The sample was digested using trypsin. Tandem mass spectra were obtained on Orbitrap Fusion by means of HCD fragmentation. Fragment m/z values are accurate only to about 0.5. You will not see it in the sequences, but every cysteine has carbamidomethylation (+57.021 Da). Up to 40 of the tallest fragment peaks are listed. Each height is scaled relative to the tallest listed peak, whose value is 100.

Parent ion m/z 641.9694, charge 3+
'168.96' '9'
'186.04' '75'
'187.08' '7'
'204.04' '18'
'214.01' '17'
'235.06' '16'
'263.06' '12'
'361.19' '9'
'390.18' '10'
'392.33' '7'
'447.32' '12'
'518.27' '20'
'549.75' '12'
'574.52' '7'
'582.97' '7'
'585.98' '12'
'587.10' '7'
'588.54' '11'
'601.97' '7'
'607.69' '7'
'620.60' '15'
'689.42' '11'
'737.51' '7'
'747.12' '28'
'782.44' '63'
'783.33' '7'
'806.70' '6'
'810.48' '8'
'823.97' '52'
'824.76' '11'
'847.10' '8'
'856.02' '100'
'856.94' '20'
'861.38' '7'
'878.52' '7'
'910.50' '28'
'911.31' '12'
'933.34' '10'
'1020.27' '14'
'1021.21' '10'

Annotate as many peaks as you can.
186.04: a2 or y2-H2O
204.04: y2
214.01: b2
361.19: b3
390.18: y4
447.32: y5
518.27: y6
689.42: y13(2+)
747.12: y14(2+)
782.44: y15(2+)
847.10: y16-H2O(2+)
856.02: y16(2+)
861.38: y9

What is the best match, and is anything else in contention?
NVM(+15.99)ADTQMRETIAGGEGK - almost certain

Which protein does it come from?
Flotillin-like protein FloA (floA, D6GTG3), residues 303 to 320.

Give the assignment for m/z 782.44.
m/z 782.44: y15(2+), the last 15 residues (ADTQMRETIAGGEGK), charge 2+.